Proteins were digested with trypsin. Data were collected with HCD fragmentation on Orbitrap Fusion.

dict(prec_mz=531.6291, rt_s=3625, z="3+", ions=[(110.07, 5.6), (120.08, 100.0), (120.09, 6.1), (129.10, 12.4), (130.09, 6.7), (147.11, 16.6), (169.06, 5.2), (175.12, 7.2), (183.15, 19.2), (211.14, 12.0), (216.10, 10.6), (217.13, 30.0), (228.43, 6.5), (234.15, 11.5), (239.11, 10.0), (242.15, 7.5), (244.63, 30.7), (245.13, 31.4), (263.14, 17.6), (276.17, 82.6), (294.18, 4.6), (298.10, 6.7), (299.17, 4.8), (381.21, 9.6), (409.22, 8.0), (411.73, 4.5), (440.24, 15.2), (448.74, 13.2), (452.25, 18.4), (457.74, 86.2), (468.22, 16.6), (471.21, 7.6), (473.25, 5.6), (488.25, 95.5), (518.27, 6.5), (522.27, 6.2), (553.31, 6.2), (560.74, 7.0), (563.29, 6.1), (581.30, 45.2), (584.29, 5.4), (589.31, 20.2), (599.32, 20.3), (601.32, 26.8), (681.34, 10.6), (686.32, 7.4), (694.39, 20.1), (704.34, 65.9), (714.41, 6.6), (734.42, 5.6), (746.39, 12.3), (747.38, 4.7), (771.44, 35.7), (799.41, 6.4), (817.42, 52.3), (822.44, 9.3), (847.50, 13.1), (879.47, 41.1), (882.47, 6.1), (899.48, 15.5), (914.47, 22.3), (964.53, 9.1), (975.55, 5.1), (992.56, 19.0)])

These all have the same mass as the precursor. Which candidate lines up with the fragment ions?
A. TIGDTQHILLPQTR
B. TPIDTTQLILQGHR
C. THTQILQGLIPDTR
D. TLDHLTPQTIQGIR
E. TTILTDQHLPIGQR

Choose C, THTQILQGLIPDTR. Matched b and y ions per candidate: 2 for A, 1 for B, 17 for C, 1 for D and 1 for E.

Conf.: high
Fragment matches: imm. H at 110.07, y1 at 175.12, internal IP-CO at 183.15, internal IP at 211.14, b2 at 239.11, internal QI at 242.15, y4++ at 244.63, y2 at 276.17, internal LQG at 299.17, b7++ at 411.73, b8++ at 440.24, b4 at 468.22, y4 at 488.25, a5 at 553.31, b5-H2O at 563.29, b5 at 581.30, y5 at 601.32, b6 at 694.39, y6 at 714.41, y7 at 771.44, b7 at 822.44, b8 at 879.47, y8-NH3 at 882.47, y8 at 899.48, b9 at 992.56